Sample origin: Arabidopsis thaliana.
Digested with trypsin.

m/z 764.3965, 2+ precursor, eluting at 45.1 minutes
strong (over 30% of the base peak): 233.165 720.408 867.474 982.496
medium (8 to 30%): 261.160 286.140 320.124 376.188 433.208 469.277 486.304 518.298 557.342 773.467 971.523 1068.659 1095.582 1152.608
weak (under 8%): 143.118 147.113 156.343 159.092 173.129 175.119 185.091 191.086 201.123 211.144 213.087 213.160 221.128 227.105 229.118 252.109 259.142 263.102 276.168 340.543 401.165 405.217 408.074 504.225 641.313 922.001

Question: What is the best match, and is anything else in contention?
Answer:
- LFDGIDFYAPITR (0.99)

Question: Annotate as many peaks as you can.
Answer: 175.119 (y1) | 201.123 (int(ID-CO)) | 211.144 (int(PI)) | 229.118 (int(ID)) | 233.165 (a2) | 259.142 (y2-NH3) | 261.160 (b2) | 263.102 (int(FD)) | 276.168 (y2) | 286.140 (int(DGI)) | 320.124 (int(FDG)) | 376.188 (b3) | 401.165 (int(DGID)) | 405.217 (a4) | 433.208 (b4) | 469.277 (y4-NH3) | 486.304 (y4) | 557.342 (y5) | 720.408 (y6) | 867.474 (y7) | 982.496 (y8) | 1095.582 (y9) | 1152.608 (y10)

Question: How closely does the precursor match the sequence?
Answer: Theoretical m/z 764.3957; mass error +1.0 ppm.

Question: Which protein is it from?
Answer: Heat shock 70 kDa protein 3 (HSP70-3, O65719), residues 293 to 305.